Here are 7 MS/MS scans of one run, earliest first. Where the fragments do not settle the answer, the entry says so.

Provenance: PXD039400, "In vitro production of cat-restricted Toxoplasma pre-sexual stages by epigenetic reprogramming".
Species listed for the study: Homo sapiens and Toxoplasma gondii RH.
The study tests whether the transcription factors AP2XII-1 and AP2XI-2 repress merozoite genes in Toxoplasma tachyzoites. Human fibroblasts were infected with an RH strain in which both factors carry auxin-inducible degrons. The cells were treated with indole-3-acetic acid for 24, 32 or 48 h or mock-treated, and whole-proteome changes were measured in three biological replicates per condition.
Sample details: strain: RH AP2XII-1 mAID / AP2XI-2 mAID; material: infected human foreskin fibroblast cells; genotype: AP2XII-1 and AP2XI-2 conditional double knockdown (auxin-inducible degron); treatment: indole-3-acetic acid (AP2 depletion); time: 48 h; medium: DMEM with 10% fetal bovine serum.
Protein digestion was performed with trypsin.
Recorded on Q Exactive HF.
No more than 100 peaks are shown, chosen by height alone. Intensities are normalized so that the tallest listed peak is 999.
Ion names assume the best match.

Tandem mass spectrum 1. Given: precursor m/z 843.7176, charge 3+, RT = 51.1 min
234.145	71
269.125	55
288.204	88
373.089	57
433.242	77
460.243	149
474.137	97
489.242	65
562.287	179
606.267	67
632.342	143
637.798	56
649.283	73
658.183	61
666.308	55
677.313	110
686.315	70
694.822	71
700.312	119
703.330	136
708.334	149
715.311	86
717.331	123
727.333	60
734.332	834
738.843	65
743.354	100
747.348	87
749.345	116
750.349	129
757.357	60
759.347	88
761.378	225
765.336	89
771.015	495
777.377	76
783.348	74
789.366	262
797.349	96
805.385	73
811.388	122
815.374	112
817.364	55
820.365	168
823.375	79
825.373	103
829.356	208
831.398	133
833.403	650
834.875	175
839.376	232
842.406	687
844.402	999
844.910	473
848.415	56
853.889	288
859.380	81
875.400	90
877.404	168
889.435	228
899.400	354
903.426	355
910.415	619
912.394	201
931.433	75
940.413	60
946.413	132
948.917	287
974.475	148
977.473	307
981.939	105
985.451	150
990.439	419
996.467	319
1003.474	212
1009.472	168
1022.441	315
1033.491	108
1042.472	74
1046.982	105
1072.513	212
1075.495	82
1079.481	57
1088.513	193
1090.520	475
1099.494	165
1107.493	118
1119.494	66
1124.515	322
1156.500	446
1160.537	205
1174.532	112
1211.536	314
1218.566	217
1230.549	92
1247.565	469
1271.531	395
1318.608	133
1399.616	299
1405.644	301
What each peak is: y2 +SK 234.15, y4 +PE 460.24, y6 +EQ 717.33, y8 +KE 974.48, y10 +GE 1160.54, y11 +S 1247.57, y12 +A 1318.61, y13 +S 1405.64, y13++ 703.33, y14++ +A 738.84, y15++ +T 789.37, y16++ +E 853.89, y17++ +V 903.43, y20++ +DNY 1099.49, y6-NH3 700.31, y7-NH3 829.36, y11-NH3 1230.55, y13-NH3++ 694.82
Best match: TTGADNYVETASASGEKEEQPESK with an M+1 precursor
ID confidence: very high, 98%
Molecular formula: C103H162N28O46 | Neutral mass: 2528.131 Da (M+1 peak) | Order not shown by the fragments: T1-A4, D5-Y7, G15-E16, K17-E18, E19-Q20, P21-E22, S23-K24

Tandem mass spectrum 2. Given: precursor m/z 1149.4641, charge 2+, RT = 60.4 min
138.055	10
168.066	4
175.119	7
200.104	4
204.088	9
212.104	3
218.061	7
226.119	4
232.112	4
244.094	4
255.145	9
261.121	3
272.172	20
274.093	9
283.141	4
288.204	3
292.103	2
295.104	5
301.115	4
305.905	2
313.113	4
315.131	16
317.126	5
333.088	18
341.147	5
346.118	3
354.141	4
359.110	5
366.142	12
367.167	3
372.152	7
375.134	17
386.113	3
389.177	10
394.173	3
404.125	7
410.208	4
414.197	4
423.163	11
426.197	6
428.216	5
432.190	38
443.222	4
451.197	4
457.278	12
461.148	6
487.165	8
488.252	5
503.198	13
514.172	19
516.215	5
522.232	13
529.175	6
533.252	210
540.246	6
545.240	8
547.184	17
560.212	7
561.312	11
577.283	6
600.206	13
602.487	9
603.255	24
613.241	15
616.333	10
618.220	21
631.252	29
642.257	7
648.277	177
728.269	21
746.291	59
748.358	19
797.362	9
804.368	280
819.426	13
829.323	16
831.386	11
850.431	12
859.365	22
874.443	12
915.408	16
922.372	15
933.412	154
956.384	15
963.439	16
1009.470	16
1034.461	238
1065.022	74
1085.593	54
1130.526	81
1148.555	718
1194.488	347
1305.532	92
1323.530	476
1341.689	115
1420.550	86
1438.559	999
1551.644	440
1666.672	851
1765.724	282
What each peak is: y1 +R 175.12, y2 +P 272.17, y4 +TC[Carbamidomethyl] 533.25, y5 +D 648.28, y7 +GV 804.37, y8 +E 933.41, y9 +T 1034.46, y10 +C[Carbamidomethyl] 1194.49, y11 +E 1323.53, y12 +D 1438.56, y13 +I 1551.64, y14 +D 1666.67, y15 +V 1765.72, b3 +GAA 200.10, b4 +D 315.13, b5 +G 372.15, b7 +C[Carbamidomethyl]V 631.25, b9 +DI 859.37, y2-NH3 255.15, y8-H2O 915.41, y11-H2O 1305.53, y12-H2O 1420.55, b5-H2O 354.14, b6-H2O 514.17, b7-H2O 613.24, b8-H2O 728.27, b10-H2O 956.38, a7 603.26, int GC[Carbamidomethyl] 218.06, int ADG 244.09, int GC[Carbamidomethyl]V 317.13, int DGC[Carbamidomethyl] 333.09, int C[Carbamidomethyl]VD 375.13, int ADGC[Carbamidomethyl] 404.13
Best match: GAADGC[Carbamidomethyl]VDIDEC[Carbamidomethyl]TEGVDTC[Carbamidomethyl]PR with an M+1 precursor
ID confidence: very high, 99%
Molecular formula: C88H141N27O39S3 | Neutral mass: 2296.914 Da (M+1 peak) | Order not shown by the fragments: G1-A3, G15-V16, T18-C19

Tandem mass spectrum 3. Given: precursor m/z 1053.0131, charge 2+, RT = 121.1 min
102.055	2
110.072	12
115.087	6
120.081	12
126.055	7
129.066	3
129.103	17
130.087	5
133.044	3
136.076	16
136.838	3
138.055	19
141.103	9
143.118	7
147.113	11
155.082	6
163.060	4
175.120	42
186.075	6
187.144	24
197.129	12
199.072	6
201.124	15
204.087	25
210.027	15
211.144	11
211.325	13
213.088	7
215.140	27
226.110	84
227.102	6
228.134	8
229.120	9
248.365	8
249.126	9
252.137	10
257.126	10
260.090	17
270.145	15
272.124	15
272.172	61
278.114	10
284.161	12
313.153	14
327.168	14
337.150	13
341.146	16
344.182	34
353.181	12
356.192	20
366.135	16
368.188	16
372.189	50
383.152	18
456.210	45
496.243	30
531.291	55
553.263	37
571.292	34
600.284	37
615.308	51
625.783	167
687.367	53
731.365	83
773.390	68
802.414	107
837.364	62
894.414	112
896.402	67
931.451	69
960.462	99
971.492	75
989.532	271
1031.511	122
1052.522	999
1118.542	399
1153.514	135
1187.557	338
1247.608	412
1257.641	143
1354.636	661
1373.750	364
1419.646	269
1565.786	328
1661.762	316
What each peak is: y1 +R 175.12, y4 +LQD 531.29, y6 +AE 731.37, y7 +A 802.41, y9 +TQ 1031.51, y10 +S 1118.54, y11 +E 1247.61, y15 1661.76, b2 +TL 215.14, b3 +E 344.18, b6 +VGD 615.31, b2-H2O 197.13, a2 187.14, int VGD 272.12, int TQAA 372.19, immonium E 102.06
Best match: TLEVGDLEESTQAAELQDR with an M+1 precursor
ID confidence: very high, 99%
Molecular formula: C86H142N24O37 | Neutral mass: 2104.012 Da (M+1 peak) | Order not shown by the fragments: T1-L2, G5-D6, L7-E8, T11-Q12, A14-E15, L16-D18

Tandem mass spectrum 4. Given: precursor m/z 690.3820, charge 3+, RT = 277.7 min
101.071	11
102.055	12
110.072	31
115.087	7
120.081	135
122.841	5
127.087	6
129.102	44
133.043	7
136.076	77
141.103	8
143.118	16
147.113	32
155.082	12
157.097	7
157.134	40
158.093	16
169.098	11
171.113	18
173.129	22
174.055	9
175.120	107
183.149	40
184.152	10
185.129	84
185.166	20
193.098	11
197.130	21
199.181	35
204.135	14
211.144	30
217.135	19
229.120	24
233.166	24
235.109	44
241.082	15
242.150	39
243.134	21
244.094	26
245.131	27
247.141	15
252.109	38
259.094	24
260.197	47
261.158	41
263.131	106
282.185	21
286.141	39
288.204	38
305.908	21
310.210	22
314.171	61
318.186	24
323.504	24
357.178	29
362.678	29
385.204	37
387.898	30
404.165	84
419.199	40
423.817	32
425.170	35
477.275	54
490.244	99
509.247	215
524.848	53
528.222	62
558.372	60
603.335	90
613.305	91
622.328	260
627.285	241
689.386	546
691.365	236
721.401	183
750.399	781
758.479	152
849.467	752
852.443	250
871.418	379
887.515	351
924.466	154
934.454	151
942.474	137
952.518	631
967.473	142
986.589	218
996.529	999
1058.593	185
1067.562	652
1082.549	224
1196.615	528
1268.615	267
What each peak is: y1 +R 175.12, y5 558.37, y7 +SI 758.48, y8 +E 887.52, y9 +V 986.59, b2 +NH 252.11, b4 +EF 528.22, b5 +V 627.29, b6++ +P 362.68, b7 +F 871.42, y1-NH3 158.09, immonium E 102.06, immonium H 110.07, immonium F 120.08
Best match: NHEFVPFPLVESIAALKR with an M+2 precursor
ID confidence: high, 90%
Molecular formula: C97H151N25O25 | Neutral mass: 2068.124 Da (M+2 peak) | Order not shown by the fragments: N1-H2, E3-F4, P8-L9, S12-I13, A14-K17

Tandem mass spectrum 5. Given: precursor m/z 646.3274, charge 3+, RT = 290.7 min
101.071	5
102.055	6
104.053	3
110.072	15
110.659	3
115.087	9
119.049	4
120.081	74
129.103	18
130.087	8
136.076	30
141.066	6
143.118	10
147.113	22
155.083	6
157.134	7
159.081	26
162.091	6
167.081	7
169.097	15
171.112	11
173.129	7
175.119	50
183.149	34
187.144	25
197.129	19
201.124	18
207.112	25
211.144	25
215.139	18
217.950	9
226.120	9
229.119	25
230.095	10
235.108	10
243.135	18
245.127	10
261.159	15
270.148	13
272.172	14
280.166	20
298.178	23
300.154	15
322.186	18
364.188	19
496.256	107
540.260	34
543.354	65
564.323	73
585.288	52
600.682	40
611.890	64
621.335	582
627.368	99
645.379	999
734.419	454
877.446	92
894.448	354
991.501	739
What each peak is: y1 +R 175.12, y2 +F 322.19, y4 +EI 564.32, y5 +G 621.34, y6 +L 734.42, y7 +C[Carbamidomethyl] 894.45, y8 +P 991.50, y8++ 496.26, b2 +FS 235.11, a2 207.11, int LG-CO 143.12, int LG 171.11, int LS-CO 173.13, int PL-CO 183.15, int LS 201.12, int PL 211.14, int EI-CO 215.14, int EI 243.14, int IF 261.16, int SPL-H2O 280.17, int SPL 298.18, int LAD 300.15, immonium E 102.06, immonium F 120.08
Best match: FSPLSLADNPC[Carbamidomethyl]LGEIFR with an M+1 precursor
ID confidence: high, 95%
Molecular formula: C87H134N22O26S | Neutral mass: 1935.960 Da (M+1 peak) | Order not shown by the fragments: F1-S2, P3-N9, E14-I15

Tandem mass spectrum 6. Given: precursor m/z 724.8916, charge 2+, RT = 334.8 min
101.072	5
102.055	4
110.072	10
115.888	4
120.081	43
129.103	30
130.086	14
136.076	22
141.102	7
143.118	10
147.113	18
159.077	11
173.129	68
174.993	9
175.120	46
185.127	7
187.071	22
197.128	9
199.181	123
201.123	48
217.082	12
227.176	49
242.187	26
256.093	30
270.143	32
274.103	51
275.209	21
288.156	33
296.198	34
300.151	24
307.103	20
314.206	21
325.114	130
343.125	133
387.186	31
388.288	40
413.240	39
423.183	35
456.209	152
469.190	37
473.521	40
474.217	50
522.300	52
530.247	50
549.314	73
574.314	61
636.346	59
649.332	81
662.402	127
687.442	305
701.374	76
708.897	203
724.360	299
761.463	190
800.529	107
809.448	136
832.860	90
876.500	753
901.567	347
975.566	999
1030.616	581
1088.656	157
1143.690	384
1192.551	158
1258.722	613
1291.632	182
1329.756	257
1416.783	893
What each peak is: y1 +R 175.12, y4 +NFL 549.31, y5 +I 662.40, y6 +V 761.46, y7 +D 876.50, y8 +V 975.57, y9 +L 1088.66, b2 +[Formyl]-AS 187.07, b3 +S 274.10, b5 +SL 474.22, b3-H2O 256.09, b4-H2O 343.13, b5-H2O 456.21, a2 159.08, int SSL-H2O 270.14, int SSL 288.16, immonium F 120.08
Best match: [Formyl]-ASSSLVDVINFLR
ID confidence: low, 45%
Alternatives: AS[Formyl]SSLVDVINFLR (very low, 20%); ASS[Formyl]SLVDVINFLR (very low, 20%)
The peaks do not settle the modification site.
Neutral mass: 1447.769 Da

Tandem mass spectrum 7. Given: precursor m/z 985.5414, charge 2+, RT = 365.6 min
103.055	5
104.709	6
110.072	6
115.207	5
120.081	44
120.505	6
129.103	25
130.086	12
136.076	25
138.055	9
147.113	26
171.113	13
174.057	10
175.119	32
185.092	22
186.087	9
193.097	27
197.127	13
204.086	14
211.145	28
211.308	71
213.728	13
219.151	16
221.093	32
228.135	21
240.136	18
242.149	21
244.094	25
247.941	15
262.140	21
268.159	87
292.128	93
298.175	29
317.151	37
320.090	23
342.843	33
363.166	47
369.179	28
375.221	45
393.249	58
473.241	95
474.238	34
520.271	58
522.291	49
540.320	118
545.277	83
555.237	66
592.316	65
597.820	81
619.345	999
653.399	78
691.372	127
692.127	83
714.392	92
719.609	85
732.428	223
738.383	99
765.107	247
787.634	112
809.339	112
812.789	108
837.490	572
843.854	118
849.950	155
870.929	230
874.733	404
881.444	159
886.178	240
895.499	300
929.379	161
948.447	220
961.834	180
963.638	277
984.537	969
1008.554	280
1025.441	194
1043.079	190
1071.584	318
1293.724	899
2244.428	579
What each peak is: y1 +K 147.11, y2 +D 262.14, y3 +L 375.22, y4 +F 522.29, y5 +P 619.35, y6 +L 732.43, y7 +Y 895.50, y11 1293.72, b2 +GY 221.09, b3 +A 292.13, b4 +A 363.17, y1-H2O 129.10, y1-NH3 130.09, a2 193.10, int PFLD 473.24, immonium F 120.08, immonium Y 136.08
Best match: GYAALTVGDLIYLPFLDK with an M+1 precursor
ID confidence: very high, 99%
Molecular formula: C95H145N19O26 | Neutral mass: 1969.068 Da (M+1 peak) | Order not shown by the fragments: G1-Y2, L5-V7, G8-I11